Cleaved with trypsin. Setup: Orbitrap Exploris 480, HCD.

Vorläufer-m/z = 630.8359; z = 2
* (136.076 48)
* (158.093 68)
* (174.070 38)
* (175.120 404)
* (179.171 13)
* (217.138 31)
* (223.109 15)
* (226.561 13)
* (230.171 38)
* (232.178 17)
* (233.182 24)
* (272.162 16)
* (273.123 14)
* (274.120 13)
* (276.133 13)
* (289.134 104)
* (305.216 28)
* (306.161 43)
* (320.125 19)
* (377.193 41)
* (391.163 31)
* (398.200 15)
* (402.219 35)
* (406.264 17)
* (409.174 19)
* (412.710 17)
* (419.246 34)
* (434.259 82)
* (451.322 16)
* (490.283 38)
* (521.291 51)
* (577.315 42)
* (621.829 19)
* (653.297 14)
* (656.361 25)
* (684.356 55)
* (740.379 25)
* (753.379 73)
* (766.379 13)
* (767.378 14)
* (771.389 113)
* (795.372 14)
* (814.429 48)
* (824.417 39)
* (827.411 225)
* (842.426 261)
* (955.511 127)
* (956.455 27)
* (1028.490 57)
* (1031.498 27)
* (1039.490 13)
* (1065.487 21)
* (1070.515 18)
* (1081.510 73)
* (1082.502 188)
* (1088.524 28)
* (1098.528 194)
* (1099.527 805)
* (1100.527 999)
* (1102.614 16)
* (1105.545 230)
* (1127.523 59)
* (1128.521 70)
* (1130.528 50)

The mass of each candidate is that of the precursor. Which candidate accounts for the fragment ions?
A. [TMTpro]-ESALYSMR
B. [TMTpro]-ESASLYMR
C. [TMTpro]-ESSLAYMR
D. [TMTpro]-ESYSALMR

D; [TMTpro]-ESYSALMR. Matching the b and y ions to the spectrum gives 7 for A, 7 for B, 7 for C and 13 for D.

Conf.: 0.99
Peaks accounted for:
* 175.120 = y1
* 842.426 = b5
* 827.411 = y7
* 955.511 = b6
* 771.389 = b4
* 289.134 = y2-NH3
* 434.259 = b1
* 753.379 = b4-H2O
* 158.093 = y1-NH3
* 684.356 = b3
* 521.291 = b2
* 136.076 = imm. Y
* 814.429 = a5
* 306.161 = y2
* 577.315 = y5
* 824.417 = b5-H2O
* 490.283 = y4
* 402.219 = y3-NH3
* 419.246 = y3
* 305.216 = tag ion
* 656.361 = a3
* 740.379 = y6
* 409.174 = SYSA internal
* 621.829 = precursor-H2O 2+
* 406.264 = a1
* 272.162 = SAL internal